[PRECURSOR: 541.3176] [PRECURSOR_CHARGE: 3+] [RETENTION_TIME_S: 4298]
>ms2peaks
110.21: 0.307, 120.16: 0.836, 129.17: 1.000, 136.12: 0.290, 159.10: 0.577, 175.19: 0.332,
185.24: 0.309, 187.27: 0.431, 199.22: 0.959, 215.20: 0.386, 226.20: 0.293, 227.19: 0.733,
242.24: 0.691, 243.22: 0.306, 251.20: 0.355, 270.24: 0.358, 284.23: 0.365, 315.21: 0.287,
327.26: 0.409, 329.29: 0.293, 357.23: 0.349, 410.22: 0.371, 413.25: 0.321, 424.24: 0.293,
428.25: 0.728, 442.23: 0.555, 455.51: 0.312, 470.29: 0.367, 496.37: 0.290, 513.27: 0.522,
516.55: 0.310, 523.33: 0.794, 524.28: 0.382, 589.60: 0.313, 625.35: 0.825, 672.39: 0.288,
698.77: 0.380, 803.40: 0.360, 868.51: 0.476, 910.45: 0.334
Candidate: TLVAGVNVPVQVGGGVR
Confidence: 90%
Mods: none | Elemental formula: C71H124N22O21 | Monoisotopic mass: 1620.9311 Da | Error: -0.1 ppm | Bonds covered: 6 of 16 | Order not shown by the fragments: T1-L2, V3-G5, V6-V8, P9-V10, Q11-V12, G13-V16
Peaks accounted for:
- 175.19: y1
- 187.27: a2
- 215.20: b2
- 424.24: b5-H2O
- 442.23: b5
- 589.60: b12^2
- 672.39: y7
- 868.51: y9

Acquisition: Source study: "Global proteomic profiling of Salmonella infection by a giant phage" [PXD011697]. Sample: Salmonella phage SPN3US. Proteins were proteolysed with trypsin. Acquisition was done on Orbitrap Fusion Lumos. The fragment scans are low resolution (about ±0.5 m/z).